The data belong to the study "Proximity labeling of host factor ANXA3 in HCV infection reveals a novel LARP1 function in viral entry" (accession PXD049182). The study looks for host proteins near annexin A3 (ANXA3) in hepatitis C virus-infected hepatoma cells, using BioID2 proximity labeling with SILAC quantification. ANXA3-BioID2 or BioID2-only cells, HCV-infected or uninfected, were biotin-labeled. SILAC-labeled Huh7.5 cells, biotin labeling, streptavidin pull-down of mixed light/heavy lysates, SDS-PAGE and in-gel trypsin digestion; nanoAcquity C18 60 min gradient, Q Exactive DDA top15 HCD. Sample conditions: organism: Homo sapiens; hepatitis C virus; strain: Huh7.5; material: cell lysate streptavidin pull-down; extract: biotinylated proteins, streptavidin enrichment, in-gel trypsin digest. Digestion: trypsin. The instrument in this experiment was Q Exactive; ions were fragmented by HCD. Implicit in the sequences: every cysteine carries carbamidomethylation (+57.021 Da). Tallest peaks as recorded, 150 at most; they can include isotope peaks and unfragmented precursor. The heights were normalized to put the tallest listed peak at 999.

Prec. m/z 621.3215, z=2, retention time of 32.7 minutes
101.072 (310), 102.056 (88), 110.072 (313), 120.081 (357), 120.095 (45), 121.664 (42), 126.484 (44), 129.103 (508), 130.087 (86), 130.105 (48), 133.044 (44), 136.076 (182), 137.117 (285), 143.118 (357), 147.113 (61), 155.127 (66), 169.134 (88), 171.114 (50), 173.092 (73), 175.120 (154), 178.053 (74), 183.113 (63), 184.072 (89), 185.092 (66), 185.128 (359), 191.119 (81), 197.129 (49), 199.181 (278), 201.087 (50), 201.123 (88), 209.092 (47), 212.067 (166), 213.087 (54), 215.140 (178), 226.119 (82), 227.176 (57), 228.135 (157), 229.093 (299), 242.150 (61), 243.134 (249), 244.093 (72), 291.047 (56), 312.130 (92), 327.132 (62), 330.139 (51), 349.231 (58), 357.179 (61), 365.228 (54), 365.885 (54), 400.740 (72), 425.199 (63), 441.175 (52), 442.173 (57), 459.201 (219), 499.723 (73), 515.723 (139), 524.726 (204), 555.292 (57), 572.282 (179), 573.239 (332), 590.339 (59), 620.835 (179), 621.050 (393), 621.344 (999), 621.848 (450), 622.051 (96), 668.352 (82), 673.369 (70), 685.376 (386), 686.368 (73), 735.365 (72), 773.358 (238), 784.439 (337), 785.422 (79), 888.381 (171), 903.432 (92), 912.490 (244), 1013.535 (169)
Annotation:
ion	m/z
y1	185.13
y3	459.20
y4	572.28
y5	685.38
y6	784.44
y7	912.49
y8	1013.54
b2	229.09
b3	330.14
y3-NH3	442.17
y5-NH3	668.35
y9-H2O++	555.29
b2-NH3	212.07
b3-H2O	312.13
b4-NH3	441.18
imm. Q	101.07
imm. C(cam)	133.04
Peptide call: NNTQVLINCR[Label:13C(6)15N(4)]
Chance of being right: 99%
Runners-up: -
Mods: a heavy SILAC label on R10; Error: +5.0 ppm; Explained intensity: 26%; Cleavages seen: 7 of 9; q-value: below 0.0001; Precursor neutral mass: 1240.628 Da